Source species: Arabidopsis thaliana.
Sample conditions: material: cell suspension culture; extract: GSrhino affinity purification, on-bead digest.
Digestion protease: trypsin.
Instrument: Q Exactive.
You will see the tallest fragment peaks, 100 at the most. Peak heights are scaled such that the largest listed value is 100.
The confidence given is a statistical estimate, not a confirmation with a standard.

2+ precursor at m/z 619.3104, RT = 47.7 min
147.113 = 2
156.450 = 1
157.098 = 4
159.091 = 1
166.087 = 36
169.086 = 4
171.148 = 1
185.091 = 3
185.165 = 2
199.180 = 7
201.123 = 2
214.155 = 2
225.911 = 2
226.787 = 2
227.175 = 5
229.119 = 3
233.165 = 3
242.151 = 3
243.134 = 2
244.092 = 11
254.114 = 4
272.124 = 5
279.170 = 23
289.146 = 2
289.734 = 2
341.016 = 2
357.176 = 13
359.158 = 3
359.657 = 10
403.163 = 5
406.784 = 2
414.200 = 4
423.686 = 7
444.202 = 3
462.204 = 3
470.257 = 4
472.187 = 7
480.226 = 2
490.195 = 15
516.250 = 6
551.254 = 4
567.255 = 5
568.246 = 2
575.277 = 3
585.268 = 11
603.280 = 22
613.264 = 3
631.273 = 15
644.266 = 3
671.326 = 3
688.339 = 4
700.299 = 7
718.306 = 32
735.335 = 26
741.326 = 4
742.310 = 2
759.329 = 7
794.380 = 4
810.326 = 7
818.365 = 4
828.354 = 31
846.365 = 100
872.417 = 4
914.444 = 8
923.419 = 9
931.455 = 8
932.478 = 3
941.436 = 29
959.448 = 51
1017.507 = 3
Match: SPSSMLDQLLF
Match confidence: tentative
Competing matches: SPSSMLDQLIF (tentative)
Measured neutral mass: 1236.606 Da
Assignments (first sequence): 166.087: y(1); 279.170: y(2); 185.091: b(2); 272.124: b(3); 359.158: b(4); 490.195: b(5); 603.280: b(6); 718.306: b(7); 846.365: b(8); 959.448: b(9); 254.114: b(3)-H2O; 472.187: b(5)-H2O; 585.268: b(6)-H2O; 700.299: b(7)-H2O; 828.354: b(8)-H2O; 941.436: b(9)-H2O; 157.098: a(2); 462.204: a(5); 818.365: a(8); 931.455: a(9); 199.180: internal-LL-CO; 201.123: internal-LD-CO; 214.155: internal-QL-CO; 227.175: internal-LL; 229.119: internal-LD; 242.151: internal-QL; 244.092: internal-DQ; 357.176: internal-LDQ; 403.163: internal-PSSM; 470.257: internal-LDQL; 516.250: internal-PSSML; 631.273: internal-PSSMLD